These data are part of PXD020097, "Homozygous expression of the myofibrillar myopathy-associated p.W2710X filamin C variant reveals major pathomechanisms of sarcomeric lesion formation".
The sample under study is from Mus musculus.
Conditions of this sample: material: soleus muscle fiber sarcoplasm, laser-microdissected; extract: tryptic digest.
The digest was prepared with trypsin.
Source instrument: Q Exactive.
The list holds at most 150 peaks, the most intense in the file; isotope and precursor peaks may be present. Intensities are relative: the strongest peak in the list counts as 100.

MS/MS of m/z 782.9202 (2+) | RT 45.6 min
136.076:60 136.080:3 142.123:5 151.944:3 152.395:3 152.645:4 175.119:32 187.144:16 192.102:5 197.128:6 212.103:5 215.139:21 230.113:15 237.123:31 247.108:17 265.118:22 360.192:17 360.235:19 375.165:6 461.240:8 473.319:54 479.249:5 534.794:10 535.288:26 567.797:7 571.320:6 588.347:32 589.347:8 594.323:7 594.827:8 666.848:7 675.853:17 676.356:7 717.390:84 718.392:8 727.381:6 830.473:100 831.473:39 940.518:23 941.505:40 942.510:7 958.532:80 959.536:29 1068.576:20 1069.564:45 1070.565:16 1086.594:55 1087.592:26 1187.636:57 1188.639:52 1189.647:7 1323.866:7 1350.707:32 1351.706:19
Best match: LTYTQQLEDLK[Carbamidomethyl]R
Certainty: 90%
Modified residues: carbamidomethylation on K11; Elemental formula: C68H113N19O23; Calculated mass: 1563.8257 Da; Error: +0.1 ppm; Backbone bonds with an ion: 10 of 11; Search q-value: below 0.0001; Protein's organism: Mus musculus; Stretches of unproven order: L1-T2
Fragment annotation: 136.076: Imm-Y | 175.119: y1 | 187.144: a2 | 197.128: b2-H2O | 212.103: int. TQ-H2O | 215.139: b2 | 230.113: int. TQ | 237.123: int. TY-CO | 247.108: int. TY-H2O | 265.118: int. TY | 360.192: b3-H2O | 360.235: y2 | 461.240: b4-H2O | 473.319: y3 | 479.249: b4 | 534.794: y8-H2O++ | 535.288: y8-NH3++ | 571.320: y4-NH3 | 588.347: y4 | 589.347: y4 isotope | 594.323: y9++ | 594.827: y9++ isotope | 666.848: y10-H2O++ | 675.853: y10++ | 676.356: y10++ isotope | 717.390: y5 | 718.392: y5 isotope | 830.473: y6 | 831.473: y6 isotope | 940.518: y7-H2O | 941.505: y7-NH3 | 942.510: y7-NH3 isotope | 958.532: y7 | 959.536: y7 isotope | 1068.576: y8-H2O | 1069.564: y8-NH3 | 1070.565: y8-NH3 isotope | 1086.594: y8 | 1087.592: y8 isotope | 1187.636: y9 | 1188.639: y9 isotope | 1189.647: y9 2nd isotope | 1350.707: y10 | 1351.706: y10 isotope